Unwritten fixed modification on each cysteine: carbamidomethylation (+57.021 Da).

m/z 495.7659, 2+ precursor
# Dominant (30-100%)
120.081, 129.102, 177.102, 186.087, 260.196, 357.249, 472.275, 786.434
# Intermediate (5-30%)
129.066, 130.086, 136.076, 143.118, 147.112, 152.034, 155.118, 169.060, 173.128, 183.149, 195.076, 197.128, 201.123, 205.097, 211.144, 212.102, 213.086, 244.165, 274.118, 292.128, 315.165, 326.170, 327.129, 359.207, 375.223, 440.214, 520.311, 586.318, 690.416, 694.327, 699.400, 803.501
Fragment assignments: 147.112 (y1); 260.196 (y2); 375.223 (y3); 472.275 (y4); 586.318 (y5); 699.400 (y6); 786.434 (y7); 205.097 (b2); 292.128 (b3); 129.102 (y1-H2O); 130.086 (y1-NH3); 274.118 (b3-H2O); 177.102 (a2); 173.128 (int. SI-CO); 201.123 (int. SI); 212.102 (int. NP); 213.086 (int. PD); 315.165 (int. SIN); 326.170 (int. PDI); 327.129 (int. NPD); 440.214 (int. INPD); 120.081 (imm(F))
First choice: GFSINPDIK (confident, 99%)
Precursor error: -1.0 ppm
Explained intensity: 71%
Backbone bonds with an ion: 7 of 8
Taxon: Saccharomyces cerevisiae
Precursor neutral mass: 989.517 Da
Residues whose order the peaks leave open: G1-F2
Probable co-eluting peptide: GQIGIYPIK/2 at m/z 494.79, with 186.087 (b2); 357.249 (y3); 520.311 (y4); 690.416 (y6); 803.501 (y7)

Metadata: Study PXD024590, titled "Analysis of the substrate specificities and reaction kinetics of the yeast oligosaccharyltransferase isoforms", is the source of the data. The sample is from Saccharomyces cerevisiae. The study compares the two isoforms of the yeast oligosaccharyltransferase complex, containing either Ost3p or Ost6p, purified from engineered strains that express only one isoform. Mass spectrometry of the purified complexes measured glycosylation site occupancy (after EndoH treatment) and site-specific glycan profiles on the complex glycoproteins Stt3p, Wbp1p and Ost1p. Kinetic assays with synthetic peptides and lipid-linked oligosaccharides were done separately by UPLC. Immunopurified OST complexes (Ost4-1D4 tag) digested by FASP with trypsin; for site occupancy, peptides deglycosylated with EndoH; C18 ZipTip desalting; nanoLC C18 on Q Exactive, HCD data-dependent MS/MS (400–2000 m/z for occupancy, 800–2000 m/z for glycoprofiling). The sample: strain: BY4742 derivative; material: purified oligosaccharyltransferase complex; genotype: OST3 complex only (ost6 deletion, OST3 overexpression, OST4-1D4 tag); extract: tryptic peptides, EndoH deglycosylated. Digestion of the proteins employed trypsin. The mass spectrometer used was Q Exactive, with HCD as the fragmentation method.